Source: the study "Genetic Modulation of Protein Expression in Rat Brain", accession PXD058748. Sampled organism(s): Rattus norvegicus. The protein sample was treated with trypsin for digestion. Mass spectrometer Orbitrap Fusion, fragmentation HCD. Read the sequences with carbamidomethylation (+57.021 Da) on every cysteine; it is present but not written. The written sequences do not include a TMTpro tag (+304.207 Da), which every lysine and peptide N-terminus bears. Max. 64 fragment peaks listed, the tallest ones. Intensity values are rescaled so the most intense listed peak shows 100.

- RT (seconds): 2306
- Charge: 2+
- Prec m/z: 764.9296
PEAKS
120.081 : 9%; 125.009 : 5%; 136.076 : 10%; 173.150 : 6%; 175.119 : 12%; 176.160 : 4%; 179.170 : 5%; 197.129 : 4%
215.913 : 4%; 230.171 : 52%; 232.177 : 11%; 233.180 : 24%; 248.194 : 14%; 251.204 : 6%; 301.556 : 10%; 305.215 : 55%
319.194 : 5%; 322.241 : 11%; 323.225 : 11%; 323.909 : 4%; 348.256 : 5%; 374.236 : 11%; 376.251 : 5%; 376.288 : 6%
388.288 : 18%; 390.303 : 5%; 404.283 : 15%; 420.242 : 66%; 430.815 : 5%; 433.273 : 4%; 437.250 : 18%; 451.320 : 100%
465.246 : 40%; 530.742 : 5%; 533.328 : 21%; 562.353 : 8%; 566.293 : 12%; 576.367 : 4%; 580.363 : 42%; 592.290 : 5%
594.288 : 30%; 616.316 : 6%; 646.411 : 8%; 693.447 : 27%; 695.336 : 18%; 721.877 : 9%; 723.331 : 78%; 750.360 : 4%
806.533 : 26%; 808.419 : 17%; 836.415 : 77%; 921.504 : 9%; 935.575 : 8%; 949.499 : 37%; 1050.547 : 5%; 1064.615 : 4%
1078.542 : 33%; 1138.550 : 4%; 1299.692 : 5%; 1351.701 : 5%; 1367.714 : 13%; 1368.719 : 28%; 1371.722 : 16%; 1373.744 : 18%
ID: CEELLEK
Reliability: fairly high, 85%
Lower-ranked matches: CEELIEK - very low, 10%
Precursor mass error: -1.1 ppm
Backbone bonds with an ion: 6 of 6
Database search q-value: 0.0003
Precursor neutral mass: 1527.845 Da
Order taken from the database: none
Assigned peaks under the best match:
451.32,y1+ +K
580.36,y2+ +E
693.45,y3+ +L
806.53,y4+ +L
935.58,y5+ +E
1064.62,y6+ +E
465.25,b1+ +C
594.29,b2+ +E
723.33,b3+ +E
836.42,b4+ +L
949.50,b5+ +L
1078.54,b6+ +E
562.35,y2-H2O+
437.25,a1+
566.29,a2+
695.34,a3+
808.42,a4+
921.50,a5+
1050.55,a6+
305.22,cleaved tag